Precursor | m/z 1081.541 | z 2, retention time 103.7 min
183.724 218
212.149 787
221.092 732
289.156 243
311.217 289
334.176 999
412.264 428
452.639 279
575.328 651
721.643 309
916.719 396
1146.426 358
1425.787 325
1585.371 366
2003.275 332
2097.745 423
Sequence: YGIIC(+57.02)MEDLIHEIYTVGK(+8.01), probability 0.90
Mods: carbamidomethylation on C5 and a heavy SILAC label on K18 | Matched intensity: 54% | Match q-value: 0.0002 | Organism: Homo sapiens | Order not fixed by the main ion series: Y1-G2, I4-I13, G17-K18
Fragment matches:
ion	m/z
y2	212.149
b2	221.092
y3	311.217
b3	334.176
y4	412.264
y5	575.328

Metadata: The analysed material came from Homo sapiens. Sample conditions: strain: HEK293; material: cells; extract: streptavidin pulldown; silac mix: light naive cells vs heavy SBP-tagged eIF4A1-expressing cells. The sample was digested using trypsin. MS used: Q Exactive.